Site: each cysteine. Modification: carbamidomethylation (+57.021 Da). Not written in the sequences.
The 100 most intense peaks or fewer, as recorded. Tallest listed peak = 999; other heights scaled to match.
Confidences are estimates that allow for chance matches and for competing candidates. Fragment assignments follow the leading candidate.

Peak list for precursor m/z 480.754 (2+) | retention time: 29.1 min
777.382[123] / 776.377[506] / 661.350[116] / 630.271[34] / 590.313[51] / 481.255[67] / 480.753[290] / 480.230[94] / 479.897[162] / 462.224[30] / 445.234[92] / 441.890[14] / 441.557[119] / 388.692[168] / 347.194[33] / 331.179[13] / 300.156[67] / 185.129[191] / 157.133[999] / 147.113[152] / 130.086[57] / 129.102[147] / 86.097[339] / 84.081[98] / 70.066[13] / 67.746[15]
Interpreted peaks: 147.113 (y1 +K), 347.194 (y3 +AE), 462.224 (y4 +D), 590.313 (y5 +K), 661.350 (y6 +A), 331.179 (y6++), 776.377 (y7 +D), 388.692 (y7++), 445.234 (y8++ +I), 185.129 (b2 +AI), 300.156 (b3 +D), 129.102 (y1-H2O), 130.086 (y1-NH3), 157.133 (a2), 480.753 (precursor++), 84.081 (imm(K-NH3)), 86.097 (imm(L/I)), 481.255 (precursor++ 13C), 777.382 (y7 13C)
Peptide call: AIDAKDAEK
Conf.: 99%
Formula: C40H69N11O16 | Theoretical neutral mass: 959.4924 Da | Backbone bonds with an ion: 7 of 8 | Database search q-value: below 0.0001 | Neutral mass: 959.493 Da | Stretches of unproven order: A7-E8

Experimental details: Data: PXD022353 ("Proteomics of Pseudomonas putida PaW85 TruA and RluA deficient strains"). Organism of origin: Pseudomonas putida KT2440. Conditions of this sample: strain: PaW85 (KT2440 isogenic); material: whole cells; genotype: rluA deletion; medium: M9 glucose + casamino acids; time: mid-log phase. Protease used: trypsin. Analysis was carried out on LTQ Orbitrap XL.